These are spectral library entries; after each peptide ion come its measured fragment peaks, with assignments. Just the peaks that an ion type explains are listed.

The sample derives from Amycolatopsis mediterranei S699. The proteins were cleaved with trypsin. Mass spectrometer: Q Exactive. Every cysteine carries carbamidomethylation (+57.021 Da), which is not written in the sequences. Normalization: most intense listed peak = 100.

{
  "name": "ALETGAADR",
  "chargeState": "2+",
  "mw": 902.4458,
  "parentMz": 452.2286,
  "mass_to_charge": [74.061, 84.045, 86.097, 102.055, 157.133, 175.118, 185.128, 296.160, 314.171, 361.181, 432.218, 489.240, 590.288, 701.321, 719.330],
  "relInt": [10, 5, 58, 12, 100, 20, 52, 5, 7, 15, 6, 38, 60, 16, 54],
  "ion": ["immonium T", "immonium E-H2O", "immonium L/I", "immonium E", "a2", "y1", "b2", "b3-H2O", "b3", "y3", "y4", "y5", "y6", "y7-H2O", "y7"]
}
Confidence in the match: high

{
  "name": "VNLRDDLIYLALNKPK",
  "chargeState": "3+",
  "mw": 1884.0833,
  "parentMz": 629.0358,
  "mass_to_charge": [136.076, 243.145, 244.165, 372.264, 486.301, 599.385, 670.423, 713.354, 783.504, 826.442, 911.530, 939.525, 946.573, 1102.592],
  "relInt": [100, 26, 8, 6, 20, 27, 78, 31, 38, 89, 9, 92, 24, 46],
  "ion": ["immonium Y", "internal NK", "y2", "y3", "y4", "y5", "y6", "b6", "y7", "b7", "a8", "b8", "y8", "b9"]
}
Confidence in the match: high

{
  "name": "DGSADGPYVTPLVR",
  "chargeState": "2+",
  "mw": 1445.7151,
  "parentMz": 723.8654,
  "mass_to_charge": [127.086, 145.061, 155.081, 159.076, 173.056, 175.118, 232.092, 233.128, 242.077, 244.092, 260.087, 261.123, 274.102, 274.187, 313.113, 318.144, 331.124, 360.191, 428.138, 433.170, 446.150, 467.300, 472.781, 484.324, 485.163, 503.174, 585.371, 684.440, 847.503, 944.556, 1001.574, 1098.584, 1116.602, 1187.639],
  "relInt": [4, 4, 4, 4, 16, 20, 9, 8, 44, 3, 38, 7, 8, 3, 26, 5, 5, 3, 16, 3, 9, 4, 13, 65, 11, 4, 88, 39, 20, 78, 100, 4, 49, 9],
  "ion": ["internal GP-CO", "a2", "internal GP", "internal SA", "b2", "y1", "a3", "internal PY-CO", "b3-H2O", "internal ADG", "b3", "internal PY", "internal SAD", "y2", "b4-H2O", "internal GPY", "b4", "internal PYV", "b5-H2O", "internal DGPY", "b5", "y4-NH3", "y8++", "y4", "b6-H2O", "b6", "y5", "y6", "y7", "y8", "y9", "y10-H2O", "y10", "y11"]
}
Confidence in the match: high

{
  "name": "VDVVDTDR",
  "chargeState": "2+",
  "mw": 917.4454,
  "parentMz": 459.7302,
  "mass_to_charge": [72.081, 74.060, 158.093, 171.149, 175.119, 187.107, 199.144, 215.102, 273.121, 286.177, 314.169, 391.192, 506.219, 605.287, 704.355, 819.382],
  "relInt": [100, 7, 2, 9, 19, 18, 2, 27, 2, 1, 9, 17, 28, 32, 23, 16],
  "ion": ["immonium V", "immonium T", "y1-NH3", "internal VV-CO", "y1", "a2", "internal VV", "b2", "y2-NH3", "a3", "b3", "y3", "y4", "y5", "y6", "y7"]
}
Confidence in the match: high

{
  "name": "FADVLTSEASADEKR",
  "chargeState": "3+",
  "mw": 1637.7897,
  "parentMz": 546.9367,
  "mass_to_charge": [120.081, 175.118, 187.108, 187.144, 191.117, 197.129, 215.102, 215.139, 217.081, 219.112, 286.140, 303.212, 328.187, 334.139, 432.259, 496.733, 594.797, 603.797, 618.319, 705.349, 710.853, 776.384, 905.427, 992.460, 1093.511, 1206.584],
  "relInt": [100, 22, 15, 7, 33, 4, 16, 14, 2, 16, 3, 4, 3, 18, 6, 4, 3, 8, 8, 18, 9, 24, 9, 25, 21, 3],
  "ion": ["immonium F", "y1", "internal DV-CO", "internal LT-CO", "a2", "internal LT-H2O", "internal DV", "internal LT", "internal SE", "b2", "internal ADV", "y2", "internal DVL", "b3", "y3", "y9++", "y11-H2O++", "y11++", "y5", "y6", "y13++", "y7", "y8", "y9", "y10", "y11"]
}
Confidence in the match: high

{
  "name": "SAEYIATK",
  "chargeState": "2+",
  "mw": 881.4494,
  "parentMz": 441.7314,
  "mass_to_charge": [74.061, 84.045, 84.081, 86.097, 102.055, 129.102, 130.086, 131.081, 136.075, 147.113, 155.081, 159.076, 173.092, 185.128, 201.087, 230.149, 248.161, 249.161, 265.118, 277.154, 288.119, 293.113, 301.186, 319.197, 364.149, 388.186, 406.194, 432.282, 477.235, 595.345, 706.372, 724.385],
  "relInt": [5, 14, 19, 34, 15, 20, 11, 100, 18, 19, 5, 49, 7, 2, 6, 2, 17, 7, 5, 2, 8, 8, 5, 26, 3, 5, 6, 14, 2, 19, 3, 22],
  "ion": ["immonium T", "immonium E-H2O", "immonium K-NH3", "immonium L/I", "immonium E", "y1-H2O", "y1-NH3", "a2", "immonium Y", "y1", "internal AT-H2O", "b2", "internal AT", "internal IA", "internal AE", "y2-H2O", "y2", "internal YI-CO", "internal EY-CO", "internal YI", "b3", "internal EY", "y3-H2O", "y3", "internal AEY", "internal EYI-H2O", "internal EYI", "y4", "internal AEYI", "y5", "y6-H2O", "y6"]
}
Confidence in the match: high